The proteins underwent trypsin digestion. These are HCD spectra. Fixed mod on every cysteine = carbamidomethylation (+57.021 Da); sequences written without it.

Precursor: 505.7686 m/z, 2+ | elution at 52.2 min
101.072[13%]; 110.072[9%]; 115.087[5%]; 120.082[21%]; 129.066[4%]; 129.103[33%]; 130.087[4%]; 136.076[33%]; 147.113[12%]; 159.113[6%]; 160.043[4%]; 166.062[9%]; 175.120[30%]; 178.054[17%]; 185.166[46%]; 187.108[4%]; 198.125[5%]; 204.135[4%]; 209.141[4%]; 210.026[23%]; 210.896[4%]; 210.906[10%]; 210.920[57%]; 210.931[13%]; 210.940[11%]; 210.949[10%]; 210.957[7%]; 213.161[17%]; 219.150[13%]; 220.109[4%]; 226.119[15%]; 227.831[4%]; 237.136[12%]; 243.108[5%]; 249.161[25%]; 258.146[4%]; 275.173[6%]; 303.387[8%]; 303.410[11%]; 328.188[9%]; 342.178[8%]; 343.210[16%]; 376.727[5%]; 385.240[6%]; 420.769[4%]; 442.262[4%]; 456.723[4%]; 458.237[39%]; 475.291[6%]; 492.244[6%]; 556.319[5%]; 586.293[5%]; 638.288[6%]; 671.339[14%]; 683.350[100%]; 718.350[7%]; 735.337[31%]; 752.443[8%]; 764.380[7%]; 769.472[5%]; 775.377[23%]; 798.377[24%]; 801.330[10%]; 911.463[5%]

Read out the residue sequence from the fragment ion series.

A neutral mass of 1009.523 Da follows from the precursor at m/z 505.7686 with charge 2+.

y series, read from the C-terminus, starting from water plus a proton (19.018):
y1 175.120: +156.102 = R
y? 458.237: +283.117 = a gap that could be P + W
y? 586.293: +128.056 = Q
y? 683.350: +97.057 = P
y? 798.377: +115.027 = D
y? 911.463: +113.086 = L/I
Step from the last y ion to MH+: 99.07 = V

b series, reading in from the N-terminus, initial value a proton (1.007):
b2 213.161: +212.154 = a gap that could be L/I + V
b3 328.188: +115.027 = D

Putting the steps together: VLDPQ[283.117 Da]R. This is not a full sequence. Each L may be isoleucine.

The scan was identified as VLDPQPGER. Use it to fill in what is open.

The gap of 283.117 is PGE, calculated 283.117.
The whole peptide comes to 1009.519 Da, against 1009.523 measured.

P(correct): 0.99
Peaks accounted for: [(101.072, "immonium Q"), (175.120, "y1"), (185.166, "a2"), (213.161, "b2"), (328.188, "b3"), (342.178, "y6^2"), (458.237, "y4"), (586.293, "y5"), (683.350, "y6"), (798.377, "y7"), (911.463, "y8")]